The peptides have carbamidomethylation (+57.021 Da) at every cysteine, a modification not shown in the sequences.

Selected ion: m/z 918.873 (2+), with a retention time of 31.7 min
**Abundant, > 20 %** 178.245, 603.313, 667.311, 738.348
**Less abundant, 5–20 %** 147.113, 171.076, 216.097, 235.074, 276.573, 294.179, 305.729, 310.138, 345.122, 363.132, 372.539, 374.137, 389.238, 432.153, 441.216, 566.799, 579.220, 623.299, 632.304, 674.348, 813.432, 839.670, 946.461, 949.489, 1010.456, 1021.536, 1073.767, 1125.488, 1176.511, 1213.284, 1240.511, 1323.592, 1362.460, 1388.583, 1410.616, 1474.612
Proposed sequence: NTM(ox)SFDDGSQAPEM(ox)FK (0.99)
Modified residues: oxidation on M3 and oxidation on M14
Calculated monoisotopic mass: 1835.7342 Da
Matched intensity: 71%
Protein's organism: Prevotella intermedia
Residues the ladder does not order: N1-T2, S4-F5, G8-Q10, P12-E13
Fragment matches:
667.311 → y5
603.313 → y5-CH4SO
738.348 → y6
1240.511 → y11
674.348 → y6-CH4SO
1176.511 → y11-CH4SO
1010.456 → y9
441.216 → y3
1474.612 → y13
946.461 → y9-CH4SO
235.074 → int M(ox)S
1410.616 → y13-CH4SO
363.132 → b3
1125.488 → y10
432.153 → b4-H2O
216.097 → b2
374.137 → int PEM(ox)
147.113 → y1
579.220 → b5-H2O
294.179 → y2
345.122 → b3-H2O

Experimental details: The biological source of the sample is Prevotella intermedia ATCC 25611 = DSM 20706. Recorded for this sample: strain: ATCC 25611. Protease for the digest: trypsin. Spectra from Orbitrap Fusion Lumos.